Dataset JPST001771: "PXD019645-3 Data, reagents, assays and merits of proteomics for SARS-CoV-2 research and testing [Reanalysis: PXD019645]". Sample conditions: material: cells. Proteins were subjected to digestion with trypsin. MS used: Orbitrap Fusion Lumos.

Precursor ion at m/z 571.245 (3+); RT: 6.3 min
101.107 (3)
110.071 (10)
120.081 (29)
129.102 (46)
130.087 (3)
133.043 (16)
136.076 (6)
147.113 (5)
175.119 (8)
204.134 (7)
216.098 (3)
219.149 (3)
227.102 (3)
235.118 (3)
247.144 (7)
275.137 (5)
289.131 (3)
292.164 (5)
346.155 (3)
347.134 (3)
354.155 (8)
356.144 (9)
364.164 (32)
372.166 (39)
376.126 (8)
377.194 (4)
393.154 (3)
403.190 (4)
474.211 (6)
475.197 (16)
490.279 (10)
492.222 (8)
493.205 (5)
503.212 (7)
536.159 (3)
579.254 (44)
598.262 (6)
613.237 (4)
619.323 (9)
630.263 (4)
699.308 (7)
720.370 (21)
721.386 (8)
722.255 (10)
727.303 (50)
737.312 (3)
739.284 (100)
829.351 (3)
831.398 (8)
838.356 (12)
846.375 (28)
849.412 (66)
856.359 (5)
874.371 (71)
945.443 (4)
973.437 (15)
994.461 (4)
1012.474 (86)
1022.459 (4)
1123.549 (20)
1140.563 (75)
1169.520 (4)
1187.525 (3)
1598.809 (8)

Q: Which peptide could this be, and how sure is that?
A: AYHPEEFVC[Carbamidomethyl]SQC[Carbamidomethyl]GK
Probability: 99%
Lower-ranked matches: none

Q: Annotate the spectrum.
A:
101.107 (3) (imm(K))
110.071 (10) (imm(H))
120.081 (29) (imm(F))
129.102 (46) (y1-H2O)
130.087 (3) (y1-NH3)
133.043 (16) (imm(C(cam)))
136.076 (6) (imm(Y))
147.113 (5) (y1)
175.119 (8) (n/a)
204.134 (7) (y2)
216.098 (3) (internal-SQ)
219.149 (3) (internal-FV-CO)
227.102 (3) (internal-PE)
235.118 (3) (internal-HP)
247.144 (7) (internal-FV)
275.137 (5) (n/a)
289.131 (3) (n/a)
292.164 (5) (n/a)
346.155 (3) (y3-H2O)
347.134 (3) (y3-NH3)
354.155 (8) (b3-H2O)
356.144 (9) (internal-PEE)
364.164 (32) (y3)
372.166 (39) (b3)
376.126 (8) (internal-C[Carbamidomethyl]SQ)
377.194 (4) (n/a)
393.154 (3) (n/a)
403.190 (4) (n/a)
474.211 (6) (y4-H2O)
475.197 (16) (y4-NH3)
490.279 (10) (n/a)
492.222 (8) (y4)
493.205 (5) (internal-HPEE)
503.212 (7) (internal-PEEF)
536.159 (3) (internal-C[Carbamidomethyl]SQC[Carbamidomethyl])
579.254 (44) (y5)
598.262 (6) (b5)
613.237 (4) (n/a)
619.323 (9) (n/a)
630.263 (4) (n/a)
699.308 (7) (a6)
720.370 (21) (n/a)
721.386 (8) (n/a)
722.255 (10) (y6-NH3)
727.303 (50) (b6)
737.312 (3) (n/a)
739.284 (100) (y6)
829.351 (3) (n/a)
831.398 (8) (n/a)
838.356 (12) (y7)
846.375 (28) (a7)
849.412 (66) (n/a)
856.359 (5) (b7-H2O)
874.371 (71) (b7)
945.443 (4) (a8)
973.437 (15) (b8)
994.461 (4) (n/a)
1012.474 (86) (n/a)
1022.459 (4) (n/a)
1123.549 (20) (n/a)
1140.563 (75) (n/a)
1169.520 (4) (n/a)
1187.525 (3) (n/a)
1598.809 (8) (n/a)

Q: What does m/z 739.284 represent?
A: m/z 739.284 corresponds to y6, i.e. the last 6 residues (CSQCGK), charge 1+.

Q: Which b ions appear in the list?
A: b3, b5, b6, b7 and b8.

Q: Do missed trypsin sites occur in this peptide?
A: Count: 0.